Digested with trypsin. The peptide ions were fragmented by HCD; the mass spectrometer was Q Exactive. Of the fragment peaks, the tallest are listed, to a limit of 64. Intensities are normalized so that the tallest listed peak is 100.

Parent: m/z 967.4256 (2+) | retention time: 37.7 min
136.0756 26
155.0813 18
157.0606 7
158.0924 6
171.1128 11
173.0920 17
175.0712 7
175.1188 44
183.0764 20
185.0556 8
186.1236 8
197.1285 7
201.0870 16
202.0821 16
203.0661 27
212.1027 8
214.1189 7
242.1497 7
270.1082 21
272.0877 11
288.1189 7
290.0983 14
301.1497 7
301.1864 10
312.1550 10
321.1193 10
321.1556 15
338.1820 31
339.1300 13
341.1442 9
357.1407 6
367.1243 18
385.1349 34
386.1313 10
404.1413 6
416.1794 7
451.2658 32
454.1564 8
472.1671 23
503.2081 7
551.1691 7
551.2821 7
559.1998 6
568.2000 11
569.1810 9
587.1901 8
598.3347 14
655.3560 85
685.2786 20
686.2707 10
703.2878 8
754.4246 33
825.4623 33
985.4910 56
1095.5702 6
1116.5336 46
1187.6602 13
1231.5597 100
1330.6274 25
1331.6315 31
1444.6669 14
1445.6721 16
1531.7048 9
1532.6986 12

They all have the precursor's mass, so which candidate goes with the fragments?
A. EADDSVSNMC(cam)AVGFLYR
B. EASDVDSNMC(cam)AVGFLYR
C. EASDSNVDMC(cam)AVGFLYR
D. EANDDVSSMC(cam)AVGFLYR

EASDSNVDMC(cam)AVGFLYR, listed as C.

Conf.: very strong
Assignments:
ion	m/z
immonium Y	136.0756
y1-NH3+	158.0924
int. AV	171.1128
a2+	173.0920
int. SD-CO	175.0712
y1+	175.1188
b2-H2O+	183.0764
int. SD-H2O	185.0556
int. NV-CO	186.1236
b2+	201.0870
int. SN	202.0821
int. SD	203.0661
int. NV	214.1189
b3-H2O+	270.1082
int. SDS-H2O	272.0877
b3+	288.1189
int. SDS	290.0983
int. SNV	301.1497
y2-NH3+	321.1556
y2+	338.1820
b4-H2O+	385.1349
int. SDSN	404.1413
int. DSNV	416.1794
y3+	451.2658
b5-H2O+	472.1671
b6-NH3+	587.1901
y4+	598.3347
y5+	655.3560
b7-H2O+	685.2786
b7+	703.2878
y6+	754.4246
y7+	825.4623
y8+	985.4910
y9+	1116.5336
y10+	1231.5597
y11+	1330.6274
y11+ isotope	1331.6315
y12+	1444.6669
y12+ isotope	1445.6721
y13+	1531.7048
y13+ isotope	1532.6986